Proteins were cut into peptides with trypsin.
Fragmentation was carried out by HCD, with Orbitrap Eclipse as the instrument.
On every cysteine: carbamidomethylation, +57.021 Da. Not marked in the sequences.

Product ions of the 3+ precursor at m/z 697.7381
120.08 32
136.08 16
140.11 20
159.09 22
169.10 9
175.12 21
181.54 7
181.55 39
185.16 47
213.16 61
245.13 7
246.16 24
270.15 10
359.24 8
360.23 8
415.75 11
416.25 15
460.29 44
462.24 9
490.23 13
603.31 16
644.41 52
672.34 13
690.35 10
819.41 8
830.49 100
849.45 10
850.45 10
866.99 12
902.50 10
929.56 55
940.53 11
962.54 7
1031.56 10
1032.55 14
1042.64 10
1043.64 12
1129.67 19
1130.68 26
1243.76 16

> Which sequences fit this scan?
VLFPATGYLSIVWK(+56.03)TLAR
Certainty: probable

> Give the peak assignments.
120.08 is imm F, 136.08 is imm Y, 159.09 is imm W, 169.10 is internal PA, 175.12 is y1, 185.16 is a2, 213.16 is b2, 245.13 is internal FP, 246.16 is y2, 270.15 is internal PAT, 359.24 is y3, 360.23 is b3, 415.75 is y6++, 460.29 is y4, 490.23 is internal PATGY, 603.31 is internal PATGYL, 644.41 is y5, 830.49 is y6, 849.45 is b8, 850.45 is b8 iso1, 866.99 is b15++, 929.56 is y7, 962.54 is b9, 1031.56 is b10-H2O, 1042.64 is y8, 1043.64 is y8 iso1, 1129.67 is y9, 1130.68 is y9 iso1

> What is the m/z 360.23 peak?
m/z 360.23 is b3: the first 3 residues (VLF), charge 1+.

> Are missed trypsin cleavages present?
No missed sites.